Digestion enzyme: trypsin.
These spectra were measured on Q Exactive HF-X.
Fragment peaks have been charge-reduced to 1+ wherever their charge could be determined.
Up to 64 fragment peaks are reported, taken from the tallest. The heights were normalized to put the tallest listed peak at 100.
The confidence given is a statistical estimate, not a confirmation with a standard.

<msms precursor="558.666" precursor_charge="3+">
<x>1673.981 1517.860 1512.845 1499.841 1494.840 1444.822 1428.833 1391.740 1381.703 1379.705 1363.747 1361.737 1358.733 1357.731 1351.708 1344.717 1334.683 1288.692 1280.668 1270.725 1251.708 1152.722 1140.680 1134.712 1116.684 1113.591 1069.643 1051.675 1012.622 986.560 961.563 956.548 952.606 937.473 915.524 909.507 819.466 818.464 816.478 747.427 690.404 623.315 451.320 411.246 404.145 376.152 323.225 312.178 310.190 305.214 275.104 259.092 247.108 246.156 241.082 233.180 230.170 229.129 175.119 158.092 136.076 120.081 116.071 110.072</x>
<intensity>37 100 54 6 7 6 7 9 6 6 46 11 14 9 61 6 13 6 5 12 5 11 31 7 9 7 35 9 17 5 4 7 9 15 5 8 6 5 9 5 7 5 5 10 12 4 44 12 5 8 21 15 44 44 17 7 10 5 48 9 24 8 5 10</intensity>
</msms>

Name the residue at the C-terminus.
It is arginine (R).

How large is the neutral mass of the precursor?
The neutral mass is 1672.976 Da, from (m/z − 1.00728) × 3.

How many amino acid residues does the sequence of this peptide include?
A total of 10 residues.

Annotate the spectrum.
175.119 (y1); 246.156 (y2); 623.315 (y5); 937.473 (y9); 952.606 (b4); 1051.675 (b5); 1152.722 (b6); 1428.833 (b8); 158.092 (y1-NH3); 229.129 (y2-NH3); 1134.712 (b6-H2O); 1673.981 (precursor); 120.081 (imm. F); 305.214 (tag ion)

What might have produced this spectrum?
(tmtpro)-K(tmtpro)GSAVTFEAR
How sure: 0.99

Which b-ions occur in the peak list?
b4, b5, b6 and b8.

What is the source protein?
Alpha-2-macroglobulin-like protein 1 isoform X1 (LOC112540856, A0A9F5IQ02), residues 110 to 119.

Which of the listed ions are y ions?
y1, y2, y5 and y9.